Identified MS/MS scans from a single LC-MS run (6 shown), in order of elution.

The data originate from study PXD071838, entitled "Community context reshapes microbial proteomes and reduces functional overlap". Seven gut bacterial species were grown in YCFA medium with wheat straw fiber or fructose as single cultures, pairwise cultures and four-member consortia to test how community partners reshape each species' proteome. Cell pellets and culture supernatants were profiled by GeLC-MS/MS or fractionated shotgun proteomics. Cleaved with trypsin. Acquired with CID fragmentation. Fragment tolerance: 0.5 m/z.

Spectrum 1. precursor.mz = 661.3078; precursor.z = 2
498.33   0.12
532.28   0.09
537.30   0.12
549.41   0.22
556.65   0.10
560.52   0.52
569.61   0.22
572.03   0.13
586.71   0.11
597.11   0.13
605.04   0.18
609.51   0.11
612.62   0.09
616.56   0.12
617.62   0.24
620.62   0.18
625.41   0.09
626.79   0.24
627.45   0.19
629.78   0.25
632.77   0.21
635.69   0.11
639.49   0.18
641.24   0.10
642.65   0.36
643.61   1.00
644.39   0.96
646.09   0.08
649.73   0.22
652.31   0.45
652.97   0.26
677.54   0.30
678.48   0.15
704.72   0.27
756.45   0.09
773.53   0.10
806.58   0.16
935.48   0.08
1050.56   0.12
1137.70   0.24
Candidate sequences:
* IASDEEQNM(ox)IR (99%)
Molecular formula: C52H88N16O22S | Precursor error: +2.3 ppm
Interpreted peaks: 549.41 (y4), 677.54 (y5 +Q), 806.58 (y6 +E), 935.48 (y7 +E), 1050.56 (y8 +D), 1137.70 (y9 +S), 569.61 (y9(2+)), 605.04 (y10(2+) +A), 773.53 (b7), 560.52 (y9-H2O(2+)), 498.33 (b5-H2O), 627.45 (b6-H2O), 756.45 (b7-NH3), 652.31 (parent-H2O(2+)), 678.48 (y5 isotope)

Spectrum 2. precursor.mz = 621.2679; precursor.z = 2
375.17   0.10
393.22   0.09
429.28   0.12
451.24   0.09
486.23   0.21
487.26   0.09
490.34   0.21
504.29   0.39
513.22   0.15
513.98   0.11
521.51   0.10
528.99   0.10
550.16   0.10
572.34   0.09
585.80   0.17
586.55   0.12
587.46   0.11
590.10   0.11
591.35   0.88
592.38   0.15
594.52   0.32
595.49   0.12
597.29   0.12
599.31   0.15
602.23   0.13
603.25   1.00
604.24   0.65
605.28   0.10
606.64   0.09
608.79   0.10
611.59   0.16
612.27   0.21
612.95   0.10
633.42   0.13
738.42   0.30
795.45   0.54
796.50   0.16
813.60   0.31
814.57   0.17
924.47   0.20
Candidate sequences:
* ESTEGFTDEAR (99%)
Molecular formula: C50H76N14O23 | Precursor error: +0.4 ppm
Interpreted peaks: 375.17 (y3 +EAR), 490.34 (y4 +D), 591.35 (y5 +T), 738.42 (y6 +F), 795.45 (y7 +G), 924.47 (y8 +E), 504.29 (b5), 429.28 (b4-H2O), 486.23 (b5-H2O), 612.27 (parent-H2O(2+)), 592.38 (y5 isotope), 796.50 (y7 isotope)

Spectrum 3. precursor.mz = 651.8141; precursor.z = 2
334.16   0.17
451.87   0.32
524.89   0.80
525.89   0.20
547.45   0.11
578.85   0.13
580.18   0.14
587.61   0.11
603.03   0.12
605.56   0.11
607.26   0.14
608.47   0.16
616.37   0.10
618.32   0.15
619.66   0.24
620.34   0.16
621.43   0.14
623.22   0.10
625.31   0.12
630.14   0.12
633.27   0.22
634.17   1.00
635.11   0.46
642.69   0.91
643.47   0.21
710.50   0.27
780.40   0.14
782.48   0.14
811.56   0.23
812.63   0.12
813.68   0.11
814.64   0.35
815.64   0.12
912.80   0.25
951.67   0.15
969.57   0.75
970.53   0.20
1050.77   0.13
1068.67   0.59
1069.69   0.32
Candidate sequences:
* SM(ox)VGTTYGTLEK (99%)
Molecular formula: C55H91N13O21S | Precursor error: -2.8 ppm
Interpreted peaks: 547.45 (y5), 710.50 (y6 +Y), 811.56 (y7 +T), 969.57 (y9 +GT), 1068.67 (y10 +V), 608.47 (y11(2+) +M(ox)), 334.16 (b3 +SM(ox)V), 642.69 (parent-H2O(2+)), 812.63 (y7 isotope), 970.53 (y9 isotope), 1069.69 (y10 isotope)

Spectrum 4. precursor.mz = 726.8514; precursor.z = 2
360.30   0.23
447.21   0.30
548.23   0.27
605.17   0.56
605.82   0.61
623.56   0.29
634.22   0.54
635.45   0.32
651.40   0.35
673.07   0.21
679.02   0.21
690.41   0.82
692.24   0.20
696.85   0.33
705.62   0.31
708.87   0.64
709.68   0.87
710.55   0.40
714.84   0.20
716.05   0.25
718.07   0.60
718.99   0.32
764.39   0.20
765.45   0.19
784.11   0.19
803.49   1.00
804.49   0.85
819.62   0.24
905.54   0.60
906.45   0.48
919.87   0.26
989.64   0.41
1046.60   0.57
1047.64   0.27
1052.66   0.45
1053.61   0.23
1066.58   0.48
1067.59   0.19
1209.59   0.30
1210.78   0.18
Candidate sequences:
* TGLEFTAVDEAGSR (90%)
Molecular formula: C61H97N17O24 | Precursor error: -0.7 ppm
Interpreted peaks: 634.22 (y6), 804.49 (y8 +AV), 905.54 (y9 +T), 1052.66 (y10 +F), 548.23 (b5), 819.62 (b8 +TAV), 718.07 (parent-H2O(2+)), 1053.61 (y10 isotope)

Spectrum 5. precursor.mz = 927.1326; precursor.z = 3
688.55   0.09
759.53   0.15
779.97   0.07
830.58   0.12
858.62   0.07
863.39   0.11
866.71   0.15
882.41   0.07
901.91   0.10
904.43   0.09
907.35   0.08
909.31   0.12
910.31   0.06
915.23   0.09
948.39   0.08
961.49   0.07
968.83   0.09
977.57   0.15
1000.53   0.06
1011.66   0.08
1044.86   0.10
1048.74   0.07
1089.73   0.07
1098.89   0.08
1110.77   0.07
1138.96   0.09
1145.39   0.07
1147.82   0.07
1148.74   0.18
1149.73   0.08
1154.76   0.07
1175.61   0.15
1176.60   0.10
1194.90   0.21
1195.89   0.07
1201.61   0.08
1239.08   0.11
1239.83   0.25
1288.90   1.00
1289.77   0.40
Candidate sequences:
* AGIENVSEFDIIEANEAFAAQSVAVGK (90%)
Molecular formula: C122H191N31O43 | Precursor error: +1.7 ppm
Interpreted peaks: 688.55 (y7), 759.53 (y8 +A), 830.58 (y9 +A), 977.57 (y10 +F), 1048.74 (y11 +A), 1098.89 (y21(2+)), 1175.61 (b11), 866.71 (b16(2+)), 901.91 (b17(2+) +A), 1110.77 (b21(2+)), 1239.08 (b24(2+) +SVA), 1288.90 (b25(2+) +V), 1089.73 (y21-H2O(2+)), 1194.90 (b23-H2O(2+)), 1176.60 (b11 isotope)

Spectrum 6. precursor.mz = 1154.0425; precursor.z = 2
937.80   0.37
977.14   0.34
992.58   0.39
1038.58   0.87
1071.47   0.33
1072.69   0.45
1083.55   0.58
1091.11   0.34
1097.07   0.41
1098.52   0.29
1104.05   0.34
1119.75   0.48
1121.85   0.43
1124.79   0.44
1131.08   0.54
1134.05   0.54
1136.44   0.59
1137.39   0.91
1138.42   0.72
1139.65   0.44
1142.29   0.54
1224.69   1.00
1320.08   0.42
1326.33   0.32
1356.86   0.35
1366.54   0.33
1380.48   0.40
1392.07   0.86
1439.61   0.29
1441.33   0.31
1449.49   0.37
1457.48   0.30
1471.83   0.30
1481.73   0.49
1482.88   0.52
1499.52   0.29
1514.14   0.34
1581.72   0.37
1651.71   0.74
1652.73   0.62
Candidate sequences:
* AWLDAVGIDAASVTDFDSYYK (90%)
Molecular formula: C106H151N23O35 | Precursor error: -1.7 ppm
Interpreted peaks: 1038.58 (y8), 1137.39 (y9 +V), 1224.69 (y10 +S), 1366.54 (y12 +AA), 1481.73 (y13 +D), 1651.71 (y15 +GI), 1083.55 (b11), 1138.42 (y9 isotope), 1482.88 (y13 isotope), 1652.73 (y15 isotope)